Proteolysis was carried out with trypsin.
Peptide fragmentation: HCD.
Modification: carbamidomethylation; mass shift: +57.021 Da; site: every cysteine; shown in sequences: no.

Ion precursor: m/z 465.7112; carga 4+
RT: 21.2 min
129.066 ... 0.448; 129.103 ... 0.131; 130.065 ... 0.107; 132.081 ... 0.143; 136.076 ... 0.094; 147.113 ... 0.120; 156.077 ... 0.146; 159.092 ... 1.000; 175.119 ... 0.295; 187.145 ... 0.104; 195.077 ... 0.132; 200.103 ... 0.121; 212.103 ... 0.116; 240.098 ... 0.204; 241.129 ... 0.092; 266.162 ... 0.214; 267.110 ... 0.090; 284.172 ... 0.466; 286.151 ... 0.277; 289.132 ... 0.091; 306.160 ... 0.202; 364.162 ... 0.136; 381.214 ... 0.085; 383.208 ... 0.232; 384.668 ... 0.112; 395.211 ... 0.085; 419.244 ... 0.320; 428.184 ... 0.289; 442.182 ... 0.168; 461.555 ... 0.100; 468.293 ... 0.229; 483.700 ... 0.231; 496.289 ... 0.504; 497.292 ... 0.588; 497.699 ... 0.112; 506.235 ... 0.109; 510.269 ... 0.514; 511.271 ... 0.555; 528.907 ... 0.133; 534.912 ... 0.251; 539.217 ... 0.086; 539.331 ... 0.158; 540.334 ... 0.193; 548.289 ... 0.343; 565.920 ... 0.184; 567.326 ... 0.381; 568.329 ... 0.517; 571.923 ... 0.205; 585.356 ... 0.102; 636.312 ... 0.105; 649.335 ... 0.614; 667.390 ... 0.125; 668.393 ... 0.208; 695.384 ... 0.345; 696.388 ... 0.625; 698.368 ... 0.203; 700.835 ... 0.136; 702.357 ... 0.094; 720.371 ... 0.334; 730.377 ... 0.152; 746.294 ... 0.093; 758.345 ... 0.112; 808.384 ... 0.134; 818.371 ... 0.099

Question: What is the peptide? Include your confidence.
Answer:
1. EQSDEEREHATELMR	99%

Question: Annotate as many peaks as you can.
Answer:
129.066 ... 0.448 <unknown>; 129.103 ... 0.131 <unknown>; 130.065 ... 0.107 <unknown>; 132.081 ... 0.143 <unknown>; 136.076 ... 0.094 <unknown>; 147.113 ... 0.120 <unknown>; 156.077 ... 0.146 <unknown>; 159.092 ... 1.000 <unknown>; 175.119 ... 0.295 <y1>; 187.145 ... 0.104 <unknown>; 195.077 ... 0.132 <unknown>; 200.103 ... 0.121 <unknown>; 212.103 ... 0.116 <unknown>; 240.098 ... 0.204 <b2-H2O>; 241.129 ... 0.092 <unknown>; 266.162 ... 0.214 <unknown>; 267.110 ... 0.090 <unknown>; 284.172 ... 0.466 <unknown>; 286.151 ... 0.277 <unknown>; 289.132 ... 0.091 <y2-NH3>; 306.160 ... 0.202 <y2>; 364.162 ... 0.136 <unknown>; 381.214 ... 0.085 <unknown>; 383.208 ... 0.232 <unknown>; 384.668 ... 0.112 <unknown>; 395.211 ... 0.085 <unknown>; 419.244 ... 0.320 <y3>; 428.184 ... 0.289 <unknown>; 442.182 ... 0.168 <unknown>; 461.555 ... 0.100 <unknown>; 468.293 ... 0.229 <unknown>; 483.700 ... 0.231 <unknown>; 496.289 ... 0.504 <unknown>; 497.292 ... 0.588 <unknown>; 497.699 ... 0.112 <unknown>; 506.235 ... 0.109 <unknown>; 510.269 ... 0.514 <unknown>; 511.271 ... 0.555 <unknown>; 528.907 ... 0.133 <unknown>; 534.912 ... 0.251 <y13^3+>; 539.217 ... 0.086 <unknown>; 539.331 ... 0.158 <unknown>; 540.334 ... 0.193 <unknown>; 548.289 ... 0.343 <y4>; 565.920 ... 0.184 <unknown>; 567.326 ... 0.381 <unknown>; 568.329 ... 0.517 <unknown>; 571.923 ... 0.205 <unknown>; 585.356 ... 0.102 <unknown>; 636.312 ... 0.105 <y10^2+>; 649.335 ... 0.614 <y5>; 667.390 ... 0.125 <unknown>; 668.393 ... 0.208 <unknown>; 695.384 ... 0.345 <unknown>; 696.388 ... 0.625 <unknown>; 698.368 ... 0.203 <unknown>; 700.835 ... 0.136 <y11^2+>; 702.357 ... 0.094 <y6-H2O>; 720.371 ... 0.334 <y6>; 730.377 ... 0.152 <unknown>; 746.294 ... 0.093 <unknown>; 758.345 ... 0.112 <y12^2+>; 808.384 ... 0.134 <unknown>; 818.371 ... 0.099 <unknown>
Probable co-eluting peptide: REPLAQWPEHK [z=3] - 147.113 y1, 284.172 y2, 286.151 b2, 496.289 b4, 510.269 y4, 567.326 b5, 695.384 b6